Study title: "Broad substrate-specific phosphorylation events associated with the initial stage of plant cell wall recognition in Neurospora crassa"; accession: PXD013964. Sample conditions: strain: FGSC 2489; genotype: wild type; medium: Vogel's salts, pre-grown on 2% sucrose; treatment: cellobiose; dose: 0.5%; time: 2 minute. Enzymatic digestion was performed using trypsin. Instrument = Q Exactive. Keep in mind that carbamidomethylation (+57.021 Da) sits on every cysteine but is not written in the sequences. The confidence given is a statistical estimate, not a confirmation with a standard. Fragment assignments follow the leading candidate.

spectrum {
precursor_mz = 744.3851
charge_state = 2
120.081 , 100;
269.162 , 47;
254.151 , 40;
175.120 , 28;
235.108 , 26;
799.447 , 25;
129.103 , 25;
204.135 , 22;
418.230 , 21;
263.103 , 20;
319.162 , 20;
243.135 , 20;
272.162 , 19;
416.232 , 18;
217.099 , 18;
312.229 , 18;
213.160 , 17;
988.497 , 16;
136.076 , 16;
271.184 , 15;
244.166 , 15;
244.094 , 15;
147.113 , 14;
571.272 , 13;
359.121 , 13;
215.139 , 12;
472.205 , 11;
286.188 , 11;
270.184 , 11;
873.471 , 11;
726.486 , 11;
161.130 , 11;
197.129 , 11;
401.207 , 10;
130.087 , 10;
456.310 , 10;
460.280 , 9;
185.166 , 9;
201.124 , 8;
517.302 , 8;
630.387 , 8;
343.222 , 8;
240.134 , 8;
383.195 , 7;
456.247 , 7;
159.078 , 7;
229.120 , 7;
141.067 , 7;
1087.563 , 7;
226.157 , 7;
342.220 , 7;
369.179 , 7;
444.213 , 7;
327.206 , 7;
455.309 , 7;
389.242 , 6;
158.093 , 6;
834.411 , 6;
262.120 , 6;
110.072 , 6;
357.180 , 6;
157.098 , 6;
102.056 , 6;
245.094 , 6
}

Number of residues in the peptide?
15 residues in total.

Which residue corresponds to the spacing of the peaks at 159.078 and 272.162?
Gap 113.084: leucine or isoleucine (L/I), residue mass 113.084.

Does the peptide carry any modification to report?
Yes, deamidation on N13.

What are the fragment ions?
imm. E (102.056); y_1-H2O (129.103); y_1-NH3 (130.087); b_2-H2O (141.067); y_1 (147.113); b_2 (159.078); y_2 (204.135); internal DGA (244.094); a_3 (244.166); b_3-H2O (254.151); b_3 (272.162); internal LVV (312.229); y_3 (319.162); internal GADL (357.180); internal DGAD (359.121); b_4-H2O (383.195); b_4 (401.207); y_4 (418.230); y_5 (517.302); y_6 (630.387); y_9 (873.471); y_10 (988.497); y_11 (1087.563)

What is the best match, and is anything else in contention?
1. GTIEVDGADLVVN(deam)GK (0.99)

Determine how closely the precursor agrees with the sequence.
The theoretical value, m/z 744.3830, yields a relative error of +2.8 ppm.

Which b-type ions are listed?
b2, b3 and b4.

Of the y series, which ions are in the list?
y1, y2, y3, y4, y5, y6, y9, y10 and y11.

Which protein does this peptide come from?
Glyceraldehyde-3-phosphate dehydrogenase (gpd-1, P54118), residues 57 to 71.